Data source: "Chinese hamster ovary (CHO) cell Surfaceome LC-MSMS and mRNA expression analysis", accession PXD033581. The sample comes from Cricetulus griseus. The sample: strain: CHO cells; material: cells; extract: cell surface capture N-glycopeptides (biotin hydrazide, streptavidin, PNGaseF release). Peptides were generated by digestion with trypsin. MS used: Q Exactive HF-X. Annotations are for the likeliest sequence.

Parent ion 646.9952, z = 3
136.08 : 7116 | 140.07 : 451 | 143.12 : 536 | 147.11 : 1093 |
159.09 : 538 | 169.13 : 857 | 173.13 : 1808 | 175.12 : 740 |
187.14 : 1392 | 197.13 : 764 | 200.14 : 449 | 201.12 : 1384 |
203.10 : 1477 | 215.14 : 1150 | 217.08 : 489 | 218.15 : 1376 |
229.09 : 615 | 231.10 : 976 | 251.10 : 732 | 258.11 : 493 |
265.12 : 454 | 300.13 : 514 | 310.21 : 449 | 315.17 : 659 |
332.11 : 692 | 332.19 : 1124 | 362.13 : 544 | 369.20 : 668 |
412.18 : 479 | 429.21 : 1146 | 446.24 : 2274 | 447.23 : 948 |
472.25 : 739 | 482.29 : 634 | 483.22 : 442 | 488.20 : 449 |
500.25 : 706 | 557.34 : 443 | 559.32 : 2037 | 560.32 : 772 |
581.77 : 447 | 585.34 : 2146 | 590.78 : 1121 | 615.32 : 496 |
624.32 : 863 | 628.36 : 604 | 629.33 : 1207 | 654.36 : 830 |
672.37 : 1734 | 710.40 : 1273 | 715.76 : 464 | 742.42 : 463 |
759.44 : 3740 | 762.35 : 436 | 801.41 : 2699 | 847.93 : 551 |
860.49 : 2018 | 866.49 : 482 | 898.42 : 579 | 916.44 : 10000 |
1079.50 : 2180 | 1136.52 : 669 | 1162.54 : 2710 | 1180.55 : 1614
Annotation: 147.11 [y1], 218.15 [y2], 332.19 [y3], 446.24 [y4], 559.32 [y5], 759.44 [y7], 860.49 [y8], 472.25 [b4], 585.34 [b5], 672.37 [b6], 801.41 [b7], 916.44 [b8], 1079.50 [b9], 1180.55 [b10], 590.78 [b10++], 200.14 [y2-H2O], 201.12 [y2-NH3], 315.17 [y3-NH3], 429.21 [y4-NH3], 629.33 [y6-NH3], 654.36 [b6-H2O], 898.42 [b8-H2O], 1162.54 [b10-H2O], 581.77 [b10-H2O++], 557.34 [a5], 187.14 [internal TL-CO], 197.13 [internal TL-H2O], 215.14 [internal TL], 217.08 [internal SE], 229.09 [internal NN], 265.12 [internal YT], 300.13 [internal NNA], 332.11 [internal SEN[+0.9840]], 136.08 [immonium Y]
Call: DRLSLSEN[+0.9840]YTLSINNAK (high, 99%)
Modified residues: deamidation on N8 | Molecular formula: C82H135N23O31 | Mass error: -2.9 ppm | Share of listed intensity explained: 74% | Bonds covered: 12 of 16 | Precursor neutral mass: 1937.964 Da | Order taken from the database: D1-S4, L11-S12